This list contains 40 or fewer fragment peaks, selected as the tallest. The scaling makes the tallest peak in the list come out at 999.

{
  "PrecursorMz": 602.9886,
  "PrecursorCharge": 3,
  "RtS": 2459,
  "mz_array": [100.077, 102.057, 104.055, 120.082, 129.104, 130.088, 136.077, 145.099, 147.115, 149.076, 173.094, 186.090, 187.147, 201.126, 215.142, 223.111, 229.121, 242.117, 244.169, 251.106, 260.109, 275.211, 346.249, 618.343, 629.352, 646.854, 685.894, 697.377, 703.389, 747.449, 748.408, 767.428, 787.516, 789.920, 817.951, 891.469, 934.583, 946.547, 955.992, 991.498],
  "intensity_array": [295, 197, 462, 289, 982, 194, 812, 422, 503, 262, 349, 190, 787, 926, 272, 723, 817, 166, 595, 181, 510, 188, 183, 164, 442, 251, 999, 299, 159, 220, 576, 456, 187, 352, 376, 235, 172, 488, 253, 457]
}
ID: VEANTGN(deam)GEFGQTILKK (good)
PTMs: deamidation on N7 | Molecular formula: C78H127N21O28 | Mass error: +15.5 ppm | Explained intensity: 34% | Bond coverage: 8 of 16 | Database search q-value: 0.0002 | Precursor neutral mass: 1805.944 Da | Stretches of unproven order: V1-E2, A3-N4, N7-E9, G11-L15
Explained peaks:
129.10	y1-H2O+
201.13	a2+
229.12	b2+
147.12	y1+
789.92	y15++
697.38	y13++
120.08	immonium F
646.85	y12++
102.06	immonium E
130.09	y1-NH3+
275.21	y2+
787.52	y7+
934.58	y8+
618.34	y11++

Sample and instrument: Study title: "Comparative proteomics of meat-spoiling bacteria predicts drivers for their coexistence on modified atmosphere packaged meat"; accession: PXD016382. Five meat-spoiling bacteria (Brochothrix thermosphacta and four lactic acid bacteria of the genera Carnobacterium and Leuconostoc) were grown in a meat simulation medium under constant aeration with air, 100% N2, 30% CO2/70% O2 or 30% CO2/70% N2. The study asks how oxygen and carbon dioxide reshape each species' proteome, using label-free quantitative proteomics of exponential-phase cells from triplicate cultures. Conditions of this sample: material: bacterial cells; medium: meat simulation medium; time: exponential growth phase. The digestion used trypsin. Acquired on Q Exactive HF-X with HCD.